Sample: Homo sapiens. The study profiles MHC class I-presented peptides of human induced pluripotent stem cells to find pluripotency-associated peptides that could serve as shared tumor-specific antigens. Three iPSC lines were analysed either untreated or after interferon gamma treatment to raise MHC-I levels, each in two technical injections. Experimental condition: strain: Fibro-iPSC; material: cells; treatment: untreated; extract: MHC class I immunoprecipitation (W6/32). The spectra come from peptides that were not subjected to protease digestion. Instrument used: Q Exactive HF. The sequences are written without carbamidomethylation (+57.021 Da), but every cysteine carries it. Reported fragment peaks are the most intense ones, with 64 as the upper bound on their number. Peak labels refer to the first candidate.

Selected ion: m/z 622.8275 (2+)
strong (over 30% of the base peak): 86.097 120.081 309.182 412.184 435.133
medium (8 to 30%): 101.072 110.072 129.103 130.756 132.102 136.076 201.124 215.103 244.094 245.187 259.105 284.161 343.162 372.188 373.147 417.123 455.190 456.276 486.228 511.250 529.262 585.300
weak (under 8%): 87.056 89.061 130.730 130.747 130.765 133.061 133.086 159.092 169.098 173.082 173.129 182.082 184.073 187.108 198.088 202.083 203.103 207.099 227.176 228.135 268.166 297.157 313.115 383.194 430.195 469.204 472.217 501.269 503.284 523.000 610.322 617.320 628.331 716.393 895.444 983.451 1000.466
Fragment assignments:
* 86.097 = L/I immonium
* 87.056 = N immonium
* 101.072 = Q immonium
* 132.102 = y1
* 187.108 = a2
* 215.103 = b2
* 227.176 = y2-H2O
* 245.187 = y2
* 259.105 = int NSG
* 343.162 = b3
* 372.188 = int SGNL
* 373.147 = int NSGN
* 412.184 = b4-H2O
* 430.195 = b4
* 501.269 = a5
* 503.284 = y5
* 511.250 = b5-H2O
* 529.262 = b5
* 610.322 = b6-H2O
* 617.320 = y6
* 628.331 = b6
* 716.393 = y7
* 983.451 = b10-NH3
* 1000.466 = b10
Leading candidate: VDQSVVNSGNLL
Match confidence: 99%
Mods: none
Molecular formula: C52H89N15O20
Monoisotopic mass: 1243.6408 Da
Error: -0.3 ppm
Bonds covered: 8 of 11
Measured neutral mass: 1243.640 Da